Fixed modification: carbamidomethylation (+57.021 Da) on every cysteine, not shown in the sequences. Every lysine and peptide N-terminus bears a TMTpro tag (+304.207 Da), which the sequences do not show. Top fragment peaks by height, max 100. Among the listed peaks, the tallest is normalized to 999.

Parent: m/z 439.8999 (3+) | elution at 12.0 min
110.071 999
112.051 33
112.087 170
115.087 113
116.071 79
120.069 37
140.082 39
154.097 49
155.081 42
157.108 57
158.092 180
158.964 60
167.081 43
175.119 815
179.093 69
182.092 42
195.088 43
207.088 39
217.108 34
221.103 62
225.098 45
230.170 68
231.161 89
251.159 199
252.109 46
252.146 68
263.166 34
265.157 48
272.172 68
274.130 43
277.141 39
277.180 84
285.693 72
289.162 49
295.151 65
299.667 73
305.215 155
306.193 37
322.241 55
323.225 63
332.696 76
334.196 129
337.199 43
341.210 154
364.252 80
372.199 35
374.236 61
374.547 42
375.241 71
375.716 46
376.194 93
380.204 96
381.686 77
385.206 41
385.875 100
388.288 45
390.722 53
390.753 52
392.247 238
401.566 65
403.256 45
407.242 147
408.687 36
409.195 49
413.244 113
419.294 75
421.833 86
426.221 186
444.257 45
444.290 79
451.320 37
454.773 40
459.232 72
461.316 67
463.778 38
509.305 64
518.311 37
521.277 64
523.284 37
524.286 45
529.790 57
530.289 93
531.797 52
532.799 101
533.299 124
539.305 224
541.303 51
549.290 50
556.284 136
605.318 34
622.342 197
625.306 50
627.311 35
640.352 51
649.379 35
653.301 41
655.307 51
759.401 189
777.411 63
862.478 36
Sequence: RHT(ph)LGGHR (firm)
Mods: phosphorylation on T3
Theoretical neutral mass: 1316.6788 Da
Precursor mass error: -0.7 ppm
Matched intensity: 44%
Bond coverage: 4 of 7
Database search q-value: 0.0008
Organism: Homo sapiens
Peak labels:
110.071  imm(H)
112.087  imm(R-NH3)
157.108  y1-H2O
158.092  y1-NH3
175.119  y1
231.161  b1++
252.109  int. GGH
295.151  y2-NH3
305.215  whole tag
341.210  b3-H3PO4++
380.204  y7-H3PO4++
381.686  b3-NH3++
407.242  p-H3PO4+++
409.195  y4-NH3
426.221  y4
454.773  b6-H3PO4++
461.316  b1
539.305  y5
622.342  y6-H3PO4
759.401  y7-H3PO4

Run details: The sample comes from Homo sapiens. The sample: material: cortical organoids. Enzymatic digestion was performed using trypsin. The peptide ions were fragmented by HCD; the mass spectrometer was Orbitrap Fusion Lumos.